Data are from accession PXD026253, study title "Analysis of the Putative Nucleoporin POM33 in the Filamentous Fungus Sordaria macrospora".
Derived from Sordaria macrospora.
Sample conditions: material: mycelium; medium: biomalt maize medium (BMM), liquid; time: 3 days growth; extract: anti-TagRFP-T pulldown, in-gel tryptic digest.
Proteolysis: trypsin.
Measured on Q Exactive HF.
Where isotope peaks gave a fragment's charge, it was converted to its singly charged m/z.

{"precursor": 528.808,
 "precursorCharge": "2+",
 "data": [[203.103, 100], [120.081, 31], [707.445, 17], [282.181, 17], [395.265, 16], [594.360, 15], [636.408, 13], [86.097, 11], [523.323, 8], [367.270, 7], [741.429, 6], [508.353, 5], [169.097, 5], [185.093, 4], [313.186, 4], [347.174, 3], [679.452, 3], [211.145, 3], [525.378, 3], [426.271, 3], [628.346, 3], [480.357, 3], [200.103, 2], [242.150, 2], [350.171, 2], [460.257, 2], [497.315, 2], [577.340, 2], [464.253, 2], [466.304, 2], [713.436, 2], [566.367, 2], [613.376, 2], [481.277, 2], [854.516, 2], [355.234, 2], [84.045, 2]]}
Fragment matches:
| m/z | ion |
|---|---|
| 203.10 | y2 +PS |
| 350.17 | y3 +F |
| 211.15 | b2 +IP |
| 282.18 | b3 +A |
| 395.27 | b4 +L |
| 508.35 | b5 +L |
| 636.41 | b6 +Q |
| 707.45 | b7 +A |
| 854.52 | b8 +F |
| 185.09 | y2-H2O |
| 367.27 | a4 |
| 480.36 | a5 |
| 679.45 | a7 |
| 169.10 | int. PA |
| 200.10 | int. QA |
| 242.15 | int. LQ |
| 313.19 | int. LQA |
| 347.17 | int. QAF |
| 355.23 | int. LLQ |
| 426.27 | int. ALLQ |
| 460.26 | int. LQAF |
| 523.32 | int. PALLQ |
| 594.36 | int. PALLQA |
| 84.05 | imm Q-NH3 |
| 86.10 | imm L/I |
| 120.08 | imm F |
Call: IPALLQAFPS
Probability: 99%
Alternatives: nothing close
Mods: none
Calculated monoisotopic mass: 1055.6015 Da
Bond coverage: 7 of 9
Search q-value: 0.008
Protein's organism: Sordaria macrospora
Specificity: one end was not made by the enzyme